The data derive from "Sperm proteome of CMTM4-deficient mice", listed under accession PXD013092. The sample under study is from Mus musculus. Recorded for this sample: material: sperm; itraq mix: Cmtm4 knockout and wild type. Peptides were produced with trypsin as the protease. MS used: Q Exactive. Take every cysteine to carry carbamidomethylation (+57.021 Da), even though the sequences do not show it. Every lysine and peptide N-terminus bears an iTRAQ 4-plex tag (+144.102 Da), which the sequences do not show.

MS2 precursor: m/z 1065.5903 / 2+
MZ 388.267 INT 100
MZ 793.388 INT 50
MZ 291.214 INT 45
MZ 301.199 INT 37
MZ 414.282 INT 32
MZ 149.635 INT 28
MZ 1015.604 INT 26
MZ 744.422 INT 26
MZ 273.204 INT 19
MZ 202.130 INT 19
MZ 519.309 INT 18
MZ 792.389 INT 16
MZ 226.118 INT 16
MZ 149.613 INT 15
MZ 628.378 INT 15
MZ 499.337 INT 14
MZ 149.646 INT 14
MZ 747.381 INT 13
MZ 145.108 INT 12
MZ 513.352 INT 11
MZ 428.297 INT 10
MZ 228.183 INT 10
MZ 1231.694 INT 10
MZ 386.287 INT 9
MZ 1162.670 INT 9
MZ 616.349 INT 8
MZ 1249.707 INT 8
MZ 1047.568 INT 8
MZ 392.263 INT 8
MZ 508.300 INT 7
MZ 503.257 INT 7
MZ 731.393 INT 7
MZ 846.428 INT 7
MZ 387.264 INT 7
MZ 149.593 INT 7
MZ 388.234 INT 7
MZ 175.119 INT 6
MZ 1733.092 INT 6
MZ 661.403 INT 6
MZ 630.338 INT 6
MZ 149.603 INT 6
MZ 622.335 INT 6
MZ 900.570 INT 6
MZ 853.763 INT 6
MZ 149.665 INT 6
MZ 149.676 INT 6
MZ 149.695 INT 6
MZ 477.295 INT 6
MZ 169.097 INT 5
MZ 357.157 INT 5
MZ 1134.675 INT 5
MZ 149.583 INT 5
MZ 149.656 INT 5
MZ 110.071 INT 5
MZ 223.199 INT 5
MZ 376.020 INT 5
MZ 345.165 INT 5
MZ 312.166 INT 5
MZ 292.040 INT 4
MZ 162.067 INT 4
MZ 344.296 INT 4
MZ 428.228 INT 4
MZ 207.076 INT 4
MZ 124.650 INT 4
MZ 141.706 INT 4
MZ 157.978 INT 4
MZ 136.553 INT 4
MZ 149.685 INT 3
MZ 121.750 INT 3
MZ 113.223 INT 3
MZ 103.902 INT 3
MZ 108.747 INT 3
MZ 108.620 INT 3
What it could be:
1. GVIVDKDFSHPQMPK - firm
Modified residues: only the fixed ones
Elemental formula: C88[13C]9H156N23[15N]3O25S
Calculated monoisotopic mass: 2129.1669 Da
Explained intensity: 57%
Backbone bonds with an ion: 13 of 14
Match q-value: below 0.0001
Protein: T-complex protein 1 subunit epsilon (Cct5, P80316)
Position in protein: 227-241
Taxon: Mus musculus
Precursor neutral mass: 2129.166 Da
Order taken from the database: P11-Q12
Fragment annotation:
388.267,y2
291.214,y1
301.199,b2
414.282,b3
1015.604,b7
744.422,y5
273.204,a2
202.130,b1
519.309,y3
226.118,PQ internal
628.378,b5
145.108,cleaved tag
513.352,b4
1231.694,b9-18
386.287,a3
1162.670,b8
616.349,b9-18^2
1249.707,b9
508.300,b7^2
503.257,DKD internal
388.234,DK internal
630.338,y4-17
622.335,KDFS internal
900.570,b6
357.157,PQM internal
1134.675,a8
110.071,immonium H